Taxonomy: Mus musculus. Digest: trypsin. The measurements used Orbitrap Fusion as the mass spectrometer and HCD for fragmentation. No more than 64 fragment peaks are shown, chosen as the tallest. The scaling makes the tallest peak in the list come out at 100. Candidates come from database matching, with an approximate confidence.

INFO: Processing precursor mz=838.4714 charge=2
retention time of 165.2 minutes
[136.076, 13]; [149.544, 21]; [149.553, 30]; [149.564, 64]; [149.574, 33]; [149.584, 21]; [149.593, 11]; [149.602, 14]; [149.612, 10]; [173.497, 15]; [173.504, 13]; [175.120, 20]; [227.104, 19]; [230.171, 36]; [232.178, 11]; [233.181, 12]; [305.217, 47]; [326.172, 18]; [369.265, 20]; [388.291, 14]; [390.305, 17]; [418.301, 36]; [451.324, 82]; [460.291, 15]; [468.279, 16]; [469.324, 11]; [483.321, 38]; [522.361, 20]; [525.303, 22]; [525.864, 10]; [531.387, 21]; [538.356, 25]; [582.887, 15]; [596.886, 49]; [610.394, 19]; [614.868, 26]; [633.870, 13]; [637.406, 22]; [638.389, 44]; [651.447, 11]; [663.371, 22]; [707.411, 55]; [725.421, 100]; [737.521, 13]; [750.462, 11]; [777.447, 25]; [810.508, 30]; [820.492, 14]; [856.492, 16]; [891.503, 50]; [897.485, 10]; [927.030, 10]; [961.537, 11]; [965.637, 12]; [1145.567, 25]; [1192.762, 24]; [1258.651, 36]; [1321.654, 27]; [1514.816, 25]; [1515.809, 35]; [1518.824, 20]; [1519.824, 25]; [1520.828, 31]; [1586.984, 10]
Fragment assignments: 175.120 (y1+ +R), 460.291 (y4+ +SVV), 856.492 (y8+), 1145.567 (y10+ +C[+57.0215]E), 1258.651 (y11+ +L), 418.301 (b1+ +[+304.2071]-I), 531.387 (b2+ +L), 891.503 (b5+ +C[+57.0215]EA), 390.305 (a1+), 305.217 (cleaved tag)
Assignment: [+304.2071]-ILC[+57.0215]EAPVESVVR
Confidence in the match: good
Theoretical neutral mass: 1674.9299 Da
Matched intensity: 18%
Source protein: Aspartate--tRNA ligase, mitochondrial (Dars2, Q8BIP0)
Position in protein: 105-116
Precursor neutral mass: 1674.928 Da
Stretches of unproven order: C3-E4, P6-E8, S9-V11
Probable second peptide in the scan: [+304.2071]-K[+304.2071]VEINPPDDMEWK[+304.2071] (3+, m/z 838.46): 451.324 (y1+), 637.406 (y2+), 897.485 (y4+), 965.637 (b3+), 1192.762 (b5+), 1321.654 (y8+)